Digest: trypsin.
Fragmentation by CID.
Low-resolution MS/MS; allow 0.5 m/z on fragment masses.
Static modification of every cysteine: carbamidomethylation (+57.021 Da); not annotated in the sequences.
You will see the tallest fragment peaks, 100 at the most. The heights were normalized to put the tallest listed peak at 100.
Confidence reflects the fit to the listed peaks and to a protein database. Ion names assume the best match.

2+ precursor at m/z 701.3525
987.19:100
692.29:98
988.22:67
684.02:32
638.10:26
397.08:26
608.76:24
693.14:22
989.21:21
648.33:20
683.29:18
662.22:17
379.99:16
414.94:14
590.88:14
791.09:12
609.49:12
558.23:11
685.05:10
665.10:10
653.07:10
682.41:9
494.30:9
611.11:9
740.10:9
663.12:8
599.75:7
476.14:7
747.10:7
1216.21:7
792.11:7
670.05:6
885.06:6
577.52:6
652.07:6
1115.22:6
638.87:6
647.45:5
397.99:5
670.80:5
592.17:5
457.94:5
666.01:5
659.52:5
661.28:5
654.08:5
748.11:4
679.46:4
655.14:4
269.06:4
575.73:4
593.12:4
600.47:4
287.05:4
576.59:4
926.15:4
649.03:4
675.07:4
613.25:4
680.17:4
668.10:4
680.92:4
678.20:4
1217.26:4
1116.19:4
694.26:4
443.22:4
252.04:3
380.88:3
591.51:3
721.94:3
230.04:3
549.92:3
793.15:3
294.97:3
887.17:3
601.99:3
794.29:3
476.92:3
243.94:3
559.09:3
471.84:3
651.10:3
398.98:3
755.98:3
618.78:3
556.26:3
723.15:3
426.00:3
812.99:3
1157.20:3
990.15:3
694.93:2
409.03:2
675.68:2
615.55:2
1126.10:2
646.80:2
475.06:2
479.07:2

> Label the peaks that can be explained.
ion	m/z
y4	476.14
y5	590.88
y6	662.22
y7	791.09
y9	987.19
y9++	494.30
y10++	558.23
y11++	608.76
b3	287.05
b4	414.94
b6	611.11
b7	740.10
b9	926.15
b4-H2O	397.08
precursor-H2O++	692.29
y6 iso1	663.12
y7 iso1	792.11
y9 iso1	988.22

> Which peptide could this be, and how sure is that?
GQTQPVEADSLTR
Certainty: 0.99

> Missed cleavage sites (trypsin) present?
No site was missed.

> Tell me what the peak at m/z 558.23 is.
The peak at m/z 558.23 is y10++: the last 10 residues (QPVEADSLTR), charge 2+.

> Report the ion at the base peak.
Assignment for m/z 987.19: y9, i.e. the last 9 residues (PVEADSLTR), charge 1+.

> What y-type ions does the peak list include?
y4, y5, y6, y7, y9, y10 and y11.